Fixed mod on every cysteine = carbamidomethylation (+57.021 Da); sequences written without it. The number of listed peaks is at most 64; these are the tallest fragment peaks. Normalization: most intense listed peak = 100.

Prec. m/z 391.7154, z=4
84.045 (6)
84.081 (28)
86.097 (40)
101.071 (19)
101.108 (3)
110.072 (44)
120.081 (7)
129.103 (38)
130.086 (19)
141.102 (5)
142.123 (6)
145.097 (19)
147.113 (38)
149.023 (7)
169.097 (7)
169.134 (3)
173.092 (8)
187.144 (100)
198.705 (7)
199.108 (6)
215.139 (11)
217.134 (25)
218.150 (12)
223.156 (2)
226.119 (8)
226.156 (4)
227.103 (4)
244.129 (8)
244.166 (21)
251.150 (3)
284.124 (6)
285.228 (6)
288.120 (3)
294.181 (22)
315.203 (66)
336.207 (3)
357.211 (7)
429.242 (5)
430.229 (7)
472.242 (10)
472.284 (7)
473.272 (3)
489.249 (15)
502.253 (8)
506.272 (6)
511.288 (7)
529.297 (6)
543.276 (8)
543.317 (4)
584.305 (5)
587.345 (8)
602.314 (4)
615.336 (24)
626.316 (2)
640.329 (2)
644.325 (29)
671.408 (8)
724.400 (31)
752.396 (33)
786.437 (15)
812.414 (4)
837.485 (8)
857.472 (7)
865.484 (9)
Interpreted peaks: 147.113 (y1 +K), 244.166 (y2 +P), 473.272 (y5 +GAT), 602.314 (y6 +E), 502.253 (b4), 615.336 (b5 +L), 752.396 (b6 +H), 865.484 (b7 +I), 129.103 (y1-H2O), 130.086 (y1-NH3), 226.156 (y2-H2O), 584.305 (y6-H2O), 587.345 (a5), 724.400 (a6), 837.485 (a7), 284.124 (int. PEG), 84.045 (immonium E-H2O), 84.081 (immonium K-NH3), 86.097 (immonium L/I), 101.071 (immonium Q), 101.108 (immonium K), 110.072 (immonium H)
Proposed peptide: HQVHLHIPEGATPK
Probability: 0.99
Formula: C70H110N22O19
Error: +0.5 ppm
Backbone bonds with an ion: 8 of 13
Order not fixed by the main ion series: H1-H4, G10-T12
Probably co-isolated: TLTADKLDPAK, 3+, precursor 391.56. Ions: 215.139 (b2), 218.150 (y2), 315.203 (y3), 430.229 (y4), 543.317 (y5), 671.408 (y6), 786.437 (y7), 857.472 (y8)

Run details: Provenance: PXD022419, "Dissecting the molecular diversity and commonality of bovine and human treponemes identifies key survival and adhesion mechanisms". Sample details: organism: Treponema phagedenis; material: cell pellet. Proteolysis was carried out with trypsin. Spectrometer: Q Exactive.